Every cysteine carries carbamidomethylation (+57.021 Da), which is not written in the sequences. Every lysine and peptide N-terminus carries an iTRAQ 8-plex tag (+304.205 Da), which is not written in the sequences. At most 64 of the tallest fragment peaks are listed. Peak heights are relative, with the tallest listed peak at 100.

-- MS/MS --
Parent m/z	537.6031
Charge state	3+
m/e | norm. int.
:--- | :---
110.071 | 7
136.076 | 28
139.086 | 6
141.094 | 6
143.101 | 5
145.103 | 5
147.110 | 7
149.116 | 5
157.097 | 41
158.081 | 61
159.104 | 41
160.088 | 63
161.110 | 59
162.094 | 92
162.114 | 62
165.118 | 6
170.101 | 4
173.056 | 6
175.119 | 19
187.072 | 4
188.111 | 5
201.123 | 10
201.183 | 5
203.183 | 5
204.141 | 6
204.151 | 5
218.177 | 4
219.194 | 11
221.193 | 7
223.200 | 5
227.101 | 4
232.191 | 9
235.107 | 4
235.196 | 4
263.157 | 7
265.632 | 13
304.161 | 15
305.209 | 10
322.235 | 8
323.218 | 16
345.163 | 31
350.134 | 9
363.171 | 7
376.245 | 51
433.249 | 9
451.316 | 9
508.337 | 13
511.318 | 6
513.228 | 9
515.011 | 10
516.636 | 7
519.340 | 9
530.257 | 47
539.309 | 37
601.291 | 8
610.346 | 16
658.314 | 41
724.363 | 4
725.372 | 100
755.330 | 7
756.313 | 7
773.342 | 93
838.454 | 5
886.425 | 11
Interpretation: AYADIDGAPEER [confident, 99%]
Modifications: only the fixed ones; Theoretical neutral mass: 1609.7891 Da; Mass error: -1.0 ppm; Matched intensity: 44%; Cleavages seen: 10 of 11; Protein: Elongation factor Tu, chloroplastic (tufA, A0T0K6); Organism: Phaeodactylum tricornutum; Measured neutral mass: 1609.787 Da
Explained peaks: y1 (175.119); y2 (304.161); y4 (530.257); y4++ (265.632); y5 (601.291); y6 (658.314); y7 (773.342); y8 (886.425); b1 (376.245); b2 (539.309); b3 (610.346); b4 (725.372); b5 (838.454); y4-NH3 (513.228); y7-H2O (755.330); y7-NH3 (756.313); a2 (511.318); internal DG (173.056); internal AD (187.072); internal PE (227.101); internal YA (235.107); internal YAD (350.134); Y immonium (136.076)

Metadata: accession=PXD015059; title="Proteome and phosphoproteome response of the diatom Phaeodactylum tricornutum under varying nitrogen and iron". The sample material stems from Phaeodactylum tricornutum. The sample: material: cells. Protease used: trypsin. The spectra were recorded on LTQ Orbitrap Velos.